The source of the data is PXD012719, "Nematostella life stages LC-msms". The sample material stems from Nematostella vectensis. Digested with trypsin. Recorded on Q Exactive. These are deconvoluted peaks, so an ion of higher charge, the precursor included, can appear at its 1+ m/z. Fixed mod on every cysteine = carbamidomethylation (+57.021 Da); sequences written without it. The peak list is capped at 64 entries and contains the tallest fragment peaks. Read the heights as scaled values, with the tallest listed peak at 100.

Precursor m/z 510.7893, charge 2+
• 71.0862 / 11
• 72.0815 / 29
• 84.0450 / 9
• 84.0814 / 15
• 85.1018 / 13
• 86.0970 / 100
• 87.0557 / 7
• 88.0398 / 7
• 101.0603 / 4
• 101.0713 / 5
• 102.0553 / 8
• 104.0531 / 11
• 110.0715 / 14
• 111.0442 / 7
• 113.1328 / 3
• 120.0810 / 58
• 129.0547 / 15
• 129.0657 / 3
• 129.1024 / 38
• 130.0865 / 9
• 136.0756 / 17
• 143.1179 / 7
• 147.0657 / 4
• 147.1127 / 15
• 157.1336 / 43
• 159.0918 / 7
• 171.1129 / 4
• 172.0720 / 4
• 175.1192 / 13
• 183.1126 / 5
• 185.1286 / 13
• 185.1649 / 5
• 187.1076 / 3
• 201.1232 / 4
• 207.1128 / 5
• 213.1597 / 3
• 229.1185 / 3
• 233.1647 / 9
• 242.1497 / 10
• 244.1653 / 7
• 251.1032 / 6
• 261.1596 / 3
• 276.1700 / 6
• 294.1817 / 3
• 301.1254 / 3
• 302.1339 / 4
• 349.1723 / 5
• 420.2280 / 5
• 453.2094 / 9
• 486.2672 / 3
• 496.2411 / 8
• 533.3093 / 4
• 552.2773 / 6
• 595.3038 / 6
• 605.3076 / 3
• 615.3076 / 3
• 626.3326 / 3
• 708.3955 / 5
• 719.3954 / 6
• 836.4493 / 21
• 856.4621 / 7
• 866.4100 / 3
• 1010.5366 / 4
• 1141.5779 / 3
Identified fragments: 147.1127 = y1 +K; 349.1723 = y3 +SD; 496.2411 = y4 +F; 595.3038 = y5 +V; 708.3955 = y6 +I; 836.4493 = y8 +GA; 185.1286 = b2 +AL; 242.1497 = b3 +G; 129.1024 = y1-H2O; 130.0865 = y1-NH3; 856.4621 = b9-H2O; 157.1336 = a2; 101.0713 = int. GA-CO; 129.0657 = int. GA; 143.1179 = int. LG-CO; 171.1129 = int. LG; 185.1649 = int. IV-CO; 213.1597 = int. IV; 72.0815 = imm V; 84.0814 = imm K-NH3; 86.0970 = imm L/I; 88.0398 = imm D; 120.0810 = imm F
Proposed peptide: ALGAIVFSDK, 0.99
PTMs: none
Precursor error: -1.1 ppm
From protein: Bifunctional coenzyme A synthase (NEMVEDRAFT_v1g246895, A7SR85)
Residues: 384-393
Protein's organism: Nematostella vectensis